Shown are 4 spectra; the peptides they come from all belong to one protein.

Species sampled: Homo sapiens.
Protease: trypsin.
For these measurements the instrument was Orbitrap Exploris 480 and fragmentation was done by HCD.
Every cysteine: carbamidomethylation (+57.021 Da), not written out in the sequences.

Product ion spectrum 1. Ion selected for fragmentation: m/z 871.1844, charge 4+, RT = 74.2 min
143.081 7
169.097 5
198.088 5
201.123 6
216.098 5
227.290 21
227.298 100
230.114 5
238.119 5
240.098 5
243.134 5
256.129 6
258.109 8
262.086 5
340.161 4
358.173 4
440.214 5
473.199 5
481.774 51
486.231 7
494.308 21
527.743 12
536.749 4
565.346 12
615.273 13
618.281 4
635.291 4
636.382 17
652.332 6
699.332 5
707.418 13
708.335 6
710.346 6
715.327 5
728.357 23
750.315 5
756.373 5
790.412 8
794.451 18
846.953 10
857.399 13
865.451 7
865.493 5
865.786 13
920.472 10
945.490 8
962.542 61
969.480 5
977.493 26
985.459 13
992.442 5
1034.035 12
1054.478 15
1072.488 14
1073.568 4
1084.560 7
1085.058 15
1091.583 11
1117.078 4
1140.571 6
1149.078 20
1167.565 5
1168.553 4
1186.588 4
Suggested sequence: AASQQEIEQSIETLNM[Oxidation]LM[Oxidation]LDLEPASAAAPLHK
Match confidence: 0.99
Next best: -
Fragment matches: 494.308 (y4+), 565.346 (y5+), 636.382 (y6+), 707.418 (y7+), 794.451 (y8+), 865.493 (y9+), 962.542 (y10+), 481.774 (y10++), 1091.583 (y11+), 790.412 (y15++), 846.953 (y16++), 920.472 (y17++), 977.493 (y18++), 1034.035 (y19++), 1084.560 (y20++), 1149.078 (y21++), 143.081 (b2+), 230.114 (b3+), 358.173 (b4+), 486.231 (b5+), 615.273 (b6+), 728.357 (b7+), 857.399 (b8+), 985.459 (b9+), 1072.488 (b10+), 1073.568 (y11-H2O+), 945.490 (y18-CH4SO++), 1117.078 (y21-CH4SO++), 1140.571 (y21-NH3++), 340.161 (b4-H2O+), 710.346 (b7-H2O+), 1054.478 (b10-H2O+), 1167.565 (b11-H2O+), 1168.553 (b11-NH3+), 169.097 (PA internal), 198.088 (SQ-H2O internal), 201.123 (SI internal), 216.098 (SQ internal), 238.119 (PAS-H2O internal), 240.098 (QE-H2O internal), 243.134 (EI internal), 256.129 (PAS internal), 258.109 (QE internal), 262.086 (NM[Oxidation] internal), 473.199 (SQQE internal), 1085.058 (y20++ M+1)

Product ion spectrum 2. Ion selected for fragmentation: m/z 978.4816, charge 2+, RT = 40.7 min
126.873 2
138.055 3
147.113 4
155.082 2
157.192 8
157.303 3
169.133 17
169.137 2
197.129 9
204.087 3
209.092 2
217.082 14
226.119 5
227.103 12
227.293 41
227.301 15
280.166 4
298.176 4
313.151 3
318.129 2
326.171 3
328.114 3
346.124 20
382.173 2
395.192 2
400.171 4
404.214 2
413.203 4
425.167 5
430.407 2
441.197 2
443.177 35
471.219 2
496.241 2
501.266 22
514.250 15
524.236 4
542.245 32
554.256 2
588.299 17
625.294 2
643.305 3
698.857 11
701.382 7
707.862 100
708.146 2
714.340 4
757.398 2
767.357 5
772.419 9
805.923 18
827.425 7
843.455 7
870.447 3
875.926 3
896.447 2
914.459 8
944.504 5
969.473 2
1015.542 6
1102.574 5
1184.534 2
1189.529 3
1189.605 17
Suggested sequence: TDEPVPGASSATAALSPQEK
Match confidence: 0.99
Next best: -
Fragment matches: 147.113 (y1+), 404.214 (y3+), 501.266 (y4+), 588.299 (y5+), 701.382 (y6+), 772.419 (y7+), 843.455 (y8+), 944.504 (y9+), 1015.542 (y10+), 1102.574 (y11+), 1189.605 (y12+), 707.862 (y15++), 757.398 (y16++), 805.923 (y17++), 870.447 (y18++), 217.082 (b2+), 346.124 (b3+), 443.177 (b4+), 542.245 (b5+), 767.357 (b8+), 1184.534 (b13+), 698.857 (y15-H2O++), 328.114 (b3-H2O+), 425.167 (b4-H2O+), 524.236 (b5-H2O+), 318.129 (a3+), 514.250 (a5+), 969.473 (prec-H2O++), 155.082 (PG internal), 169.133 (PV-CO internal), 197.129 (PV internal), 209.092 (EP-H2O internal), 226.119 (PQ internal), 227.103 (EP internal), 280.166 (LSP-H2O internal), 298.176 (LSP internal), 313.151 (SPQ internal), 326.171 (EPV internal), 441.197 (DEPV internal), 471.219 (PGASSA internal)

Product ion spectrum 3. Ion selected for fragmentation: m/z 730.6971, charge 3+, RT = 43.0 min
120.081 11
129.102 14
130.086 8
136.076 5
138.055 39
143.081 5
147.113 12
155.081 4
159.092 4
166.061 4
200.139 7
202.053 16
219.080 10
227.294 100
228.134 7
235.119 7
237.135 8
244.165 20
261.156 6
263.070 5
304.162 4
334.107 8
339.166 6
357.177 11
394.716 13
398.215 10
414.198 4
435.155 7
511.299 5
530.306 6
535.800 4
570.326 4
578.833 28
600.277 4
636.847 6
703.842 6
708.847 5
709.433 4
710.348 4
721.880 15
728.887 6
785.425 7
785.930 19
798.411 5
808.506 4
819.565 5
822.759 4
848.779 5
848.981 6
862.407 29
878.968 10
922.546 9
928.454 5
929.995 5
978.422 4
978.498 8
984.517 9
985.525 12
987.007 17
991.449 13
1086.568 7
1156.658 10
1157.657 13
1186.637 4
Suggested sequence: AM[Oxidation]DTWLNADPHNVVVLHNK
Match confidence: 0.99
Next best: -
Fragment matches: 147.113 (y1+), 261.156 (y2+), 398.215 (y3+), 511.299 (y4+), 709.433 (y6+), 808.506 (y7+), 922.546 (y8+), 530.306 (y9++), 1156.658 (y10+), 578.833 (y10++), 728.887 (y13++), 785.425 (y14++), 219.080 (b2+), 334.107 (b3+), 435.155 (b4+), 129.102 (y1-H2O+), 130.086 (y1-NH3+), 155.081 (b2-CH4SO+), 414.198 (LNAD internal), 159.092 (immonium W), 1157.657 (y10+ M+1)

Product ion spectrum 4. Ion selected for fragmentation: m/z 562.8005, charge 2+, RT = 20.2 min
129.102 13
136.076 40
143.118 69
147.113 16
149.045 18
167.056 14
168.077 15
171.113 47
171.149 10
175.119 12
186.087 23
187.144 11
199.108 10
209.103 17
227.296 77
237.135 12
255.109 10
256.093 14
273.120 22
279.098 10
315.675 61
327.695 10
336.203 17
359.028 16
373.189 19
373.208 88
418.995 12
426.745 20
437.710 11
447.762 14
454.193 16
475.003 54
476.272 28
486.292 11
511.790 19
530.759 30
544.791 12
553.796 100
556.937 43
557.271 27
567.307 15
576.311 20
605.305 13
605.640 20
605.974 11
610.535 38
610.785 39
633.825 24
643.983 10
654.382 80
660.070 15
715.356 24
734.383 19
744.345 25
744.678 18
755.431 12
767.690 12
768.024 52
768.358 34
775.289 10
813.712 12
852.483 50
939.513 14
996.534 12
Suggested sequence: QGSPTPALPEK
Match confidence: 0.99
Next best: -
Fragment matches: 147.113 (y1+), 373.208 (y3+), 486.292 (y4+), 654.382 (y6+), 327.695 (y6++), 755.431 (y7+), 852.483 (y8+), 426.745 (y8++), 939.513 (y9+), 996.534 (y10+), 186.087 (b2+), 273.120 (b3+), 129.102 (y1-H2O+), 168.077 (b2-H2O+), 255.109 (b3-H2O+), 256.093 (b3-NH3+), 454.193 (b5-NH3+), 734.383 (b8-H2O+), 553.796 (prec-H2O++)

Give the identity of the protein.
Tensin-1 (TNS1, Q9HBL0).